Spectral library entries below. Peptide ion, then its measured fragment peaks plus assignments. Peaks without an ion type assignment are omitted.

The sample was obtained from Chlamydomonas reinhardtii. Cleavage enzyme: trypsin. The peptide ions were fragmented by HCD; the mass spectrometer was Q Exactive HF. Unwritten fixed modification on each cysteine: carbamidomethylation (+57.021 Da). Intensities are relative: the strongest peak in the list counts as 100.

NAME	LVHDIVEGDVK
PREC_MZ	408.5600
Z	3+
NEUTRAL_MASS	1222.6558
|Product m/z|Intensity|ion|
|:-:|:-:|:-:|
|110.072|86|imm. H|
|129.102|93|y1-H2O+|
|130.086|51|y1-NH3+|
|147.113|100|y1+|
|185.165|17|a2+|
|246.181|48|y2+|
|302.098|17|internal-EGD|
|418.228|16|y4+|
|465.247|58|b4+|
|547.272|23|y5+|
|578.329|27|b5+|
Confidence in the match: confident

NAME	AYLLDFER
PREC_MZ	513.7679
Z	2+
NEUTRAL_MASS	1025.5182
|Product m/z|Intensity|ion|
|:-:|:-:|:-:|
|102.055|15|imm. E|
|120.081|44|imm. F|
|136.076|82|imm. Y|
|175.119|47|y1+|
|207.113|100|a2+|
|235.108|52|b2+|
|451.229|31|y3+|
|566.259|23|y4+|
|679.341|46|y5+|
|792.425|53|y6+|
Confidence in the match: confident